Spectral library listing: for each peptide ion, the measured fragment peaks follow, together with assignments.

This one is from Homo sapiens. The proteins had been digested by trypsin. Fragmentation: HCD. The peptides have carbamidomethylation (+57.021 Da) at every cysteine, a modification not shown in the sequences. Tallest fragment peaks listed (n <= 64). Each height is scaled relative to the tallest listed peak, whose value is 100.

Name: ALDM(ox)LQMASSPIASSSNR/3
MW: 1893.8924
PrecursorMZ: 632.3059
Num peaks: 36
110.072 5
118.359 3
119.267 3
122.756 3
129.102 13
135.003 4
136.075 5
157.134 5 a2
169.134 3
175.119 7 y1
183.149 29 int. PI-CO
207.024 23
211.145 8 int. PI
282.183 5 int. PIA
292.001 10
294.951 6
305.100 11
350.985 7
360.158 6
416.219 10 y8(2+)
428.830 6
463.082 30
463.225 23 y4
550.259 68 y5
621.297 100 y6
688.333 10 b6
734.380 22 y7
739.434 7
755.388 7
783.644 6
819.374 11 b7
831.436 60 y8
890.409 13 b8
959.407 8
1028.478 7
1428.396 8
Match probability: 95%

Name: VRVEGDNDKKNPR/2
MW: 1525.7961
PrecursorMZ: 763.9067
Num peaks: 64
110.071 6
112.088 5 imm(R-NH3)
129.103 26
147.113 8
175.016 4
175.119 41 y1
200.140 4
204.134 3
232.111 4
237.132 4
239.150 22 b2-NH3
255.145 4 y2-NH3
272.171 19 y2
303.175 4
320.201 5
375.237 38
386.214 5 y3
389.251 32
402.247 80
416.264 4
465.280 15
472.259 4
484.291 20 b4
514.311 7 y4
515.301 5
516.299 8
519.339 4
522.261 5 y9(2+)
531.728 5
541.310 4 b5
544.202 8
551.311 4
559.323 20
560.316 19
584.298 6
589.299 7
617.349 6
628.326 7 b11(2+)
630.372 5
635.341 19
636.333 89 y11(2+)
641.328 20
642.407 59 y5
656.338 42 b6
657.351 16
658.351 35
685.424 7
733.890 16
742.441 6
745.442 34
746.411 33
746.884 20
754.903 36 p-H2O(2+)
755.395 100 p-NH3(2+)
760.431 7
871.480 38 y7
885.403 59 b8
1043.524 19 y9
1117.496 7
1141.596 5 b10
1167.641 4
1172.574 5 y10
1255.651 9 b11
1271.628 19 y11
Match probability: 99%